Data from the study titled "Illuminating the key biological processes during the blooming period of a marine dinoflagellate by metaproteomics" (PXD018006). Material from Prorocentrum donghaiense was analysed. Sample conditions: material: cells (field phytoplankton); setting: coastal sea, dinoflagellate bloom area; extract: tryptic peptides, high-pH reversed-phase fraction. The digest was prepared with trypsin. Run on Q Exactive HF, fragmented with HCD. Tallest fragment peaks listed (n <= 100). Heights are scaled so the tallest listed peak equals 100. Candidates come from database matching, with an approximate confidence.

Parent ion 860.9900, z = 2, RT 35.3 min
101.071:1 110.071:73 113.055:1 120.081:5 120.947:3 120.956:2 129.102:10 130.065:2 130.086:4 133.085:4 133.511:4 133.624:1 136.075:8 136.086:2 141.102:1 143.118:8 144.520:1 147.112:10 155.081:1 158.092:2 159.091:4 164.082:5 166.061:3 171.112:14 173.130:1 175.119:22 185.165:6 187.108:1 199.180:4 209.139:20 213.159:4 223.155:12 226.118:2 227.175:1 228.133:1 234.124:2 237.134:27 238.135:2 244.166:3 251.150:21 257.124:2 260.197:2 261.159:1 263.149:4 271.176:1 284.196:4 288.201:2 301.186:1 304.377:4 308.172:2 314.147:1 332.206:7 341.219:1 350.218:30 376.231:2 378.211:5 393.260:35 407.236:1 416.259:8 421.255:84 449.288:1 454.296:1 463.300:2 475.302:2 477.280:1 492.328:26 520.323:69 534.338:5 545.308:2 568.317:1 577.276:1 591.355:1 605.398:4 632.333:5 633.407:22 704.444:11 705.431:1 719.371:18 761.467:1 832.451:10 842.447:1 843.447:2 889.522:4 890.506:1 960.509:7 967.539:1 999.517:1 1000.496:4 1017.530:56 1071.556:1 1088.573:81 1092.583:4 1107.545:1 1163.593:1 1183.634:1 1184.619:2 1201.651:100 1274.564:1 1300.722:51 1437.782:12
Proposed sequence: AVLHVIAGQLSSEQIR
Estimated confidence: 0.99
Could also be: none in contention
Modified residues: none
Theoretical neutral mass: 1719.9632 Da
Mass error: +1.3 ppm
Backbone bonds with an ion: 14 of 15
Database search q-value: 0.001
Protein: Protein kinase domain-containing protein (PCOR1329_LOCUS76844, A0ABN9XHV2)
Labelled peaks: {"imm(Q)": 101.071, "imm(H)": 110.071, "a2": 143.118, "y1-NH3": 158.092, "b2": 171.112, "y1": 175.119, "int VL-CO": 185.165, "int HV-CO": 209.139, "int VL": 213.159, "int LH-CO": 223.155, "int HV": 237.134, "int LH": 251.150, "int AGQ": 257.124, "y2-NH3": 271.176, "b3": 284.196, "y2": 288.201, "int VIAG": 341.219, "int VLH": 350.218, "a4": 393.260, "y3": 416.259, "b4": 421.255, "int VLHV": 449.288, "int LHVI": 463.300, "a5": 492.328, "b5": 520.323, "y4": 545.308, "y5": 632.333, "b6": 633.407, "b7": 704.444, "y6": 719.371, "b8": 761.467, "y7": 832.451, "b9": 889.522, "y8": 960.509, "y9-H2O": 999.517, "y9-NH3": 1000.496, "y9": 1017.530, "y10": 1088.573, "y11-H2O": 1183.634, "y11-NH3": 1184.619, "y11": 1201.651, "y12": 1300.722, "y13": 1437.782}